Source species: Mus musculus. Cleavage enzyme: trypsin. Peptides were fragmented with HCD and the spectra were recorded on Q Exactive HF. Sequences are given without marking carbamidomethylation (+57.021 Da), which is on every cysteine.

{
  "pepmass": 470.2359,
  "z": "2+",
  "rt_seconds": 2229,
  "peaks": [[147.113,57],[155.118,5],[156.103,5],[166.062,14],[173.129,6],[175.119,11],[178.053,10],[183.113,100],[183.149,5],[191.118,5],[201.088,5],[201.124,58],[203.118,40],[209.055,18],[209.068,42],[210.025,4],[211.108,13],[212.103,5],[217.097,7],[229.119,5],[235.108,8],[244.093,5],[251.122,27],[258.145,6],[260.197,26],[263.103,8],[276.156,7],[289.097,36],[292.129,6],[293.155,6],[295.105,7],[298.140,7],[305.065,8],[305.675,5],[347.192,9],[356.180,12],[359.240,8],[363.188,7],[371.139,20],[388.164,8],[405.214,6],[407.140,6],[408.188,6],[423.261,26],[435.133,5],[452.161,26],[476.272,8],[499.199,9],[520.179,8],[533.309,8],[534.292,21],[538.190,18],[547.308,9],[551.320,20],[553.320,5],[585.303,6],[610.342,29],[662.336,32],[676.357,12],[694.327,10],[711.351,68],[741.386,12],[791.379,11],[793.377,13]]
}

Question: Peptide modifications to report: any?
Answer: No.

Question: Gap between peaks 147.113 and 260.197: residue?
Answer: Gap: 113.084 | Match: leucine or isoleucine (L/I) | Residue mass: 113.084

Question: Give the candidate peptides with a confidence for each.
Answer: EVCQYLK
Certainty: secure, 98%
Lower-ranked matches: none close

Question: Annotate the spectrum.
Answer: 147.11 y1+ | 201.12 a2+ | 211.11 b2-H2O+ | 229.12 b2+ | 260.20 y2+ | 356.18 y5++ | 371.14 b3-H2O+ | 388.16 internal VCQ | 405.21 internal QYL | 423.26 y3+ | 452.16 internal CQY | 499.20 b4-H2O+ | 533.31 y4-H2O+ | 534.29 y4-NH3+ | 551.32 y4+ | 694.33 y5-NH3+ | 711.35 y5+
Another precursor seems to contribute: FMDTVAEK/2 at m/z 470.73, with 276.16 y2+ | 347.19 y3+ | 547.31 y5+ | 662.34 y6+ | 793.38 y7+